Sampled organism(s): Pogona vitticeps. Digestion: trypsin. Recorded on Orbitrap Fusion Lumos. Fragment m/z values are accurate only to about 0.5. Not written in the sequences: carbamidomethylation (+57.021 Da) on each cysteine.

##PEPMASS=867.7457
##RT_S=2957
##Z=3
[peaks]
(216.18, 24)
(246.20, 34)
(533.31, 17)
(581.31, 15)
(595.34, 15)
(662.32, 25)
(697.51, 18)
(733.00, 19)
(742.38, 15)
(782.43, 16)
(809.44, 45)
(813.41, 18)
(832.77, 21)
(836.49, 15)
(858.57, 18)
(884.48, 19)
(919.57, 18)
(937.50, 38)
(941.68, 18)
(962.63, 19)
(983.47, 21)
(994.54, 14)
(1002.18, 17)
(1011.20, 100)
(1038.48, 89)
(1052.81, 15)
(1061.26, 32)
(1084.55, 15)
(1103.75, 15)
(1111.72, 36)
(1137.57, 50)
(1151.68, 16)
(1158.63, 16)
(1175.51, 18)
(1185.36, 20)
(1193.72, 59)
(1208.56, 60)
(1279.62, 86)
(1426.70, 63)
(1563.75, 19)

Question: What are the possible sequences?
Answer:
- SKYTTPSGDTHFAAVTQFEATDAR (0.99)

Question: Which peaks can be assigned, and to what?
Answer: [(246.20, "y2 +AR"), (533.31, "y5 +ATD"), (662.32, "y6 +E"), (809.44, "y7 +F"), (1137.57, "y10 +VTQ"), (1208.56, "y11 +A"), (1279.62, "y12 +A"), (1426.70, "y13 +F"), (962.63, "y18++"), (1011.20, "y19++ +P"), (1061.26, "y20++ +T"), (1193.72, "y22++ +YT"), (216.18, "b2 +SK"), (581.31, "b5 +YTT"), (1175.51, "b11"), (697.51, "b13++ +FA"), (733.00, "b14++ +A"), (1002.18, "y19-H2O++"), (782.43, "y14++ or b15++"), (937.50, "y8 or b9"), (1038.48, "y9 or b10"), (1563.75, "y14 or b15")]